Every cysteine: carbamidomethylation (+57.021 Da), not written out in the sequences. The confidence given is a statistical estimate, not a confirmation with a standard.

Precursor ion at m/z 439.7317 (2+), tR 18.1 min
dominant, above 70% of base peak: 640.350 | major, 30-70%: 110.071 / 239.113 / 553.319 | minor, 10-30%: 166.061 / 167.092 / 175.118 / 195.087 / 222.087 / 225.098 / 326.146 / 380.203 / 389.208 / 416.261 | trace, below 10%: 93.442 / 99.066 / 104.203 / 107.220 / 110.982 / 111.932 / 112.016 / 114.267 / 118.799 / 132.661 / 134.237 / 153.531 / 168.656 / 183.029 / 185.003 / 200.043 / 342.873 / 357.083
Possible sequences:
  THSHLQR | confident, 99%
Mods: none
Precursor mass error: -3.4 ppm
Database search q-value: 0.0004
Source protein: beta-N-acetylhexosaminidase (Fjoh_4808, A5FAG5)
Location: 509-515
Peptide ends: one end was not made by the enzyme
Order not shown by the fragments: L5-Q6
Annotation: 110.07 immonium H, 175.12 y1, 225.10 internal HS, 239.11 b2, 326.15 b3, 380.20 y6-H2O^2+, 389.21 y6^2+, 416.26 y3, 553.32 y4, 640.35 y5

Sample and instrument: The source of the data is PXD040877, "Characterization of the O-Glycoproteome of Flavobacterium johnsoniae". The material is from Flavobacterium johnsoniae UW101. The sample: strain: UW101; extract: SDS-PAGE gel bands, trypsin digest. Digestion enzyme: trypsin. The data come from Orbitrap Fusion Lumos.